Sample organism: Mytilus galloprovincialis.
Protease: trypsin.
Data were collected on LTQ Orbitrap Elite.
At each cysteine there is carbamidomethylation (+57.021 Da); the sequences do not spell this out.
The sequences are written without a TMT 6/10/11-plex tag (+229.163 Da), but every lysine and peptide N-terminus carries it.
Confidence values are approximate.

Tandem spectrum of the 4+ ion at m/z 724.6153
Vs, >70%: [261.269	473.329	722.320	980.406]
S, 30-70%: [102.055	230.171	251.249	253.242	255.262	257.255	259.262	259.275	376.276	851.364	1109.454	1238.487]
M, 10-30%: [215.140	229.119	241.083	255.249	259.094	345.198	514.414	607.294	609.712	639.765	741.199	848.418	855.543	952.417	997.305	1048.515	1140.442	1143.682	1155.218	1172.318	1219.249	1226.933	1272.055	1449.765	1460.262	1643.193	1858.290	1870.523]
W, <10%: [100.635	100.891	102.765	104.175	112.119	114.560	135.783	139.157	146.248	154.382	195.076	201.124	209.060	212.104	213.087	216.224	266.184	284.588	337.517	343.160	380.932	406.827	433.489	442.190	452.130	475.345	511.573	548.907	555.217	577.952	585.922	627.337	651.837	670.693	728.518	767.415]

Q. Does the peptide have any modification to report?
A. Negative.

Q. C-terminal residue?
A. The residue is lysine (K).

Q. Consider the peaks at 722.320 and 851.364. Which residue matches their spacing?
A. The interval measures 129.044 and matches glutamate (E), residue mass 129.043.

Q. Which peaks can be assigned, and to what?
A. y1 +K 376.28 | y2 +P 473.33 | b1 +D 345.20 | b3 +FD 607.29 | b4 +D 722.32 | b5 +E 851.36 | b6 +E 980.41 | b7 +E 1109.45 | b8 +E 1238.49 | a6 952.42 | internal VDQ 343.16 | imm. E 102.06 | whole tag 230.17

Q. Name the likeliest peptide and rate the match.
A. DFDDEEEEVEEVDQQKPK, confident, 99%

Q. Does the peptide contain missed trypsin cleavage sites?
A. None.

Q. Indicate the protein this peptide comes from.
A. DNA endonuclease RBBP8 (MGAL_10B029839, A0A8B6EYW9), residues 221 to 238.